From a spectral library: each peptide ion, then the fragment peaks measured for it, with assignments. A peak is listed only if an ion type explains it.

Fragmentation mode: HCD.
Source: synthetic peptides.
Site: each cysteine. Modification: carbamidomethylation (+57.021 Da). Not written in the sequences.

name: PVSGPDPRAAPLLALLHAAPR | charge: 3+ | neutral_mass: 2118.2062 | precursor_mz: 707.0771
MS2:
(110.071 21) (imm(H))
(155.081 4) (internal-GP)
(157.133 4) (internal-LA-CO)
(169.097 5) (internal-AP)
(169.133 48) (a2)
(175.119 15) (y1)
(183.149 8) (internal-PL-CO)
(185.092 4) (internal-PD-CO)
(185.128 5) (internal-LA)
(197.129 20) (b2)
(209.102 5) (internal-HA)
(211.145 8) (internal-PL)
(213.087 8) (internal-PD)
(251.150 5) (internal-LH)
(254.160 6) (y2-H2O)
(255.144 7) (y2-NH3)
(272.171 9) (y2)
(276.156 17) (y5(2+))
(280.140 4) (internal-HAA)
(284.160 7) (b3)
(343.208 5) (y3)
(357.141 5) (internal-SGPD)
(396.235 5) (y4-H2O)
(414.245 21) (y4)
(551.305 28) (y5)
(553.261 5) (b6)
(579.817 8) (b12(2+))
(606.372 7) (internal-PRAAPL)
(636.358 5) (b13(2+))
(664.388 17) (y6)
(775.463 4) (y15-NH3(2+))
(777.473 12) (y7)
(783.983 100) (y15(2+))
(848.508 13) (y8)
(961.590 5) (y9)
(1158.624 6) (b12)
(1171.722 7) (y11)
Confidence: almost certain, 99%

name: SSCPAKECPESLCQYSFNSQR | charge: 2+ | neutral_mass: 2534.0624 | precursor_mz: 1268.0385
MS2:
(297.191 17) (internal-PAK)
(457.221 7) (internal-CPAK)
(631.296 7) (b6)
(651.319 7) (y5)
(738.348 15) (y6)
(742.324 12) (b7-H2O)
(760.329 24) (b7)
(901.420 10) (y7)
(920.356 24) (b8)
(1016.952 25) (y16(2+))
(1100.992 100) (y18(2+))
(1172.503 10) (y19-NH3(2+))
(1181.026 32) (y19(2+))
(1189.491 15) (y9)
(1224.498 7) (y20(2+))
(1259.034 40) (precursor-H2O(2+))
(1302.587 9) (y10)
(1389.612 15) (y11)
(1615.697 38) (y13)
(1775.744 30) (y14)
(1904.792 23) (y15)
Confidence: almost certain, 99%

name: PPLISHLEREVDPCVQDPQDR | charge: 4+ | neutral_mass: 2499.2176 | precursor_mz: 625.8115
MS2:
(110.071 7) (imm(H))
(133.043 7) (imm(C(cam)))
(175.119 14) (y1)
(183.149 4) (internal-PL-CO)
(211.144 6) (internal-PL)
(226.119 6) (internal-PQ)
(228.134 4) (internal-VQ)
(230.095 5) (internal-PC-CO)
(244.092 4) (internal-QD)
(258.091 4) (internal-PC)
(258.132 11) (y4(2+))
(290.145 3) (y2)
(308.197 3) (b3)
(370.671 3) (y6-H2O(2+))
(418.205 4) (y3)
(421.284 4) (b4)
(462.918 16) (b12(3+))
(498.227 5) (y4-NH3)
(508.310 3) (b5)
(515.257 100) (y4)
(586.822 4) (b10(2+))
(630.282 20) (y5)
(636.357 6) (b11(2+))
(684.865 6) (b12-H2O(2+))
(685.367 6) (b12-NH3(2+))
(693.872 77) (b12(2+))
(741.316 11) (y6-NH3)
(758.340 23) (y6)
(822.412 32) (b14(2+))
(857.412 9) (y7)
(871.942 4) (b15(2+))
(1114.489 3) (y9)
Confidence: almost certain, 99%